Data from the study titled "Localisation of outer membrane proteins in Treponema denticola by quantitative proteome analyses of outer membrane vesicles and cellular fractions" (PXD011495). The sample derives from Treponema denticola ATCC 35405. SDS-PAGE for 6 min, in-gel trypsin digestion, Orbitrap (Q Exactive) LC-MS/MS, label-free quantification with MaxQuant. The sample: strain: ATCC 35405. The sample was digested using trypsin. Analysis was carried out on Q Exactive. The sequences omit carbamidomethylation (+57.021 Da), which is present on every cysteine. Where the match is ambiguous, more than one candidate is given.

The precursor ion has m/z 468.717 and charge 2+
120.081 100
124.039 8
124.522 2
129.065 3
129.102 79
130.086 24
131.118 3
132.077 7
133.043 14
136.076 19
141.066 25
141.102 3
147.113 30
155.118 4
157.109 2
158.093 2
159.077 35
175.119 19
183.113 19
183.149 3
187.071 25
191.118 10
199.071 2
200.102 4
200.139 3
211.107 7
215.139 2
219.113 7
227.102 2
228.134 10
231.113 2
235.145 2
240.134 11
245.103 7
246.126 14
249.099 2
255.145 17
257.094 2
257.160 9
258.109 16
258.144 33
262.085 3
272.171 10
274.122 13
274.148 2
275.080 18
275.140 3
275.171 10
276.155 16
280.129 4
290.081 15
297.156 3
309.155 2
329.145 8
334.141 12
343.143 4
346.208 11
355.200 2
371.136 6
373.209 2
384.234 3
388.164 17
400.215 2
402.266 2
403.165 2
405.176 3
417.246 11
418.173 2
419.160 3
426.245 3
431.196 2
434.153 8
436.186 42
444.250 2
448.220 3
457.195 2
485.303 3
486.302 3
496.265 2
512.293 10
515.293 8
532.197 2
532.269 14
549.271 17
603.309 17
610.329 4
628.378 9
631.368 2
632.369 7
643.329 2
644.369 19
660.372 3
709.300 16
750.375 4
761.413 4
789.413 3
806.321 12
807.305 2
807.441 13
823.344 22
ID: INCLCEK (firm, 99%)
Modifications: only the fixed ones; Molecular formula: C37H65N11O13S2; Calculated mass: 935.4205 Da; Explained intensity: 35%; Backbone bonds with an ion: 6 of 6; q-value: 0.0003; From protein: Uncharacterized protein (TDE_0022, Q73RR3); Organism: Treponema denticola; Measured neutral mass: 935.419 Da
Explained peaks: 129.102 -> y1-H2O | 436.186 -> y3 | 258.144 -> y2-H2O | 147.113 -> y1 | 130.086 -> y1-NH3 | 823.344 -> y6 | 549.271 -> y4 | 388.164 -> b3 | 709.300 -> y5 | 276.155 -> y2 | 133.043 -> imm C(cam) | 806.321 -> y6-NH3 | 228.134 -> b2 | 434.153 -> int CLC | 211.107 -> b2-NH3 | 371.136 -> b3-NH3 | 419.160 -> y3-NH3 | 200.139 -> a2 | 275.140 -> y4++ | 418.173 -> y3-H2O | 403.165 -> int LCE